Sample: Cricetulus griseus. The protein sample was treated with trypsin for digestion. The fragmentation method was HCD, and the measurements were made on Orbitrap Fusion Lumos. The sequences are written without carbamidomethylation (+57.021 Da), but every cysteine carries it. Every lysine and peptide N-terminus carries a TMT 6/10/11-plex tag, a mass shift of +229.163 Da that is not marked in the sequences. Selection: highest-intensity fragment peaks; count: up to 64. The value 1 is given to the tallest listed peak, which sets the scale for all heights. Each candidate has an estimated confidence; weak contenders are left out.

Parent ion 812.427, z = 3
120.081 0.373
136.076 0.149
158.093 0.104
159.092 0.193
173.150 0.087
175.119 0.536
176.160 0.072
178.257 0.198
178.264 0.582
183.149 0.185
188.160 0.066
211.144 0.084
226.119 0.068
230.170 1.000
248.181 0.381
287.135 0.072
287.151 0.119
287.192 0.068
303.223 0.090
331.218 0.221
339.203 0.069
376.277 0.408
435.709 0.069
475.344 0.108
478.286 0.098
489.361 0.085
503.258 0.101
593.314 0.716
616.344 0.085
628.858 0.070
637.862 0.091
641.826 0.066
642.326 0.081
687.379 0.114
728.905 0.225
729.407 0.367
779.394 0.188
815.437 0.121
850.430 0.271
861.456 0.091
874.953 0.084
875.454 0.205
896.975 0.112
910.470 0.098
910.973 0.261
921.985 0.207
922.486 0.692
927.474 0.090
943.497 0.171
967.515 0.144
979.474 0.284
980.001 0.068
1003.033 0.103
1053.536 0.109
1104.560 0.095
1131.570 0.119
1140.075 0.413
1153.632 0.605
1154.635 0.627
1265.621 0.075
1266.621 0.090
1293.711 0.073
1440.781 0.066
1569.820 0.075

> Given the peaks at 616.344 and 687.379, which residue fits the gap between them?
The residue mass of alanine (A) is 71.037, which matches the gap of 71.035.

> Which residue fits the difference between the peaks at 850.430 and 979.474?
Taking the difference yields 129.044, in agreement with glutamate (E), residue mass 129.043.

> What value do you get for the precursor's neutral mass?
The calculation (m/z − 1.00728) × 3 returns 2434.259 Da.

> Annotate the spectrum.
Imm-F (120.08), y(1)-17 (158.09), Imm-W (159.09), y(1) (175.12), cleaved tag (230.17), y(2)-17 (287.14), a(1) (303.22), b(1) (331.22), internal PIQ (339.20), b(2) (478.29), y(4) (503.26), b(3) (593.31), y(5) (616.34), b(8)^2 (641.83), b(8)^2 M+1 (642.33), y(6) (687.38), y(12)^2 (728.91), y(12)^2 M+1 (729.41), b(4) (779.39), y(7) (815.44), b(5) (850.43), b(12)^2 (874.95), b(13)^2 (910.47), y(15)^2 (921.99), y(8) (943.50), b(6) (979.47), y(10) (1153.63), y(10) M+1 (1154.64), b(8)-17 (1265.62), b(8)-17 M+1 (1266.62)

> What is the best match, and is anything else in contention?
TFDWAEFRPIQQALAQER (99%)

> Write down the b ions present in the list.
b1, b2, b3, b4, b5, b6, b8, b12 and b13.

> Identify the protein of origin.
Myosin phosphatase Rho-interacting protein (Mprip, A0A9J7GDH0), residues 657 to 674.